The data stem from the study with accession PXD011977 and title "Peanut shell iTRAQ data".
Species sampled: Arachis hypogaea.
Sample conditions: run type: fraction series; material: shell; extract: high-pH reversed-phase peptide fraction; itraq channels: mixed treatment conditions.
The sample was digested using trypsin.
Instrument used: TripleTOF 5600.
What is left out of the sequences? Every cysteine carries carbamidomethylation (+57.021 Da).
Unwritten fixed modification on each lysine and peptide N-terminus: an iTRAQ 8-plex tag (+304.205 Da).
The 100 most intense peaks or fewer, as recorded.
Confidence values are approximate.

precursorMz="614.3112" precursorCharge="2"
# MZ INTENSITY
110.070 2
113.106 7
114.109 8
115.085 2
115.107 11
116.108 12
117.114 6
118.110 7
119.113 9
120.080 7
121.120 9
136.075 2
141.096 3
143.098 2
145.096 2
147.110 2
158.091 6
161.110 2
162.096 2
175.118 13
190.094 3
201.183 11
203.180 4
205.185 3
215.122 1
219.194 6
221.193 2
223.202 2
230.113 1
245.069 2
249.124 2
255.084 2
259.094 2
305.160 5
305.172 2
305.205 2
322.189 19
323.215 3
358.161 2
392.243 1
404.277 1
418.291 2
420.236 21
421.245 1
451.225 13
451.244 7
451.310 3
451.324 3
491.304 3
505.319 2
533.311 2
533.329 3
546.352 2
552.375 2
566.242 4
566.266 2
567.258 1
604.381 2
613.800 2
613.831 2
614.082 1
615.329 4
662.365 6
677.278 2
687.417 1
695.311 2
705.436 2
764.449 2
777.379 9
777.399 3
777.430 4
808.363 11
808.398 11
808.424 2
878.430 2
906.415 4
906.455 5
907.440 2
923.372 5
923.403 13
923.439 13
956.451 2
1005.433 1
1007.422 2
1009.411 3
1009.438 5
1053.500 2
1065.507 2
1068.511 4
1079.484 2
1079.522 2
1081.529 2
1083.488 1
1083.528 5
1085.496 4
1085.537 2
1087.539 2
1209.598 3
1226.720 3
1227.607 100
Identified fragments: 113.106 is reporter ion, 114.109 is reporter ion, 115.107 is reporter ion, 116.108 is reporter ion, 117.114 is reporter ion, 118.110 is reporter ion, 119.113 is reporter ion, 121.120 is reporter ion, 158.091 is y1-NH3, 175.118 is y1, 305.160 is y2-NH3, 322.189 is y2, 358.161 is int. LED, 392.243 is a1, 420.236 is b1, 451.225 is y3, 505.319 is a2, 533.329 is b2, 566.266 is y4, 662.365 is b3, 677.278 is y5-H2O, 695.311 is y5, 777.399 is b4, 808.398 is y6, 906.455 is b5, 1053.500 is b6
Best match: DLEDEFR, almost certain, 99%
Formula: C46[13C]7H82N13[15N]O19
Matched intensity: 36%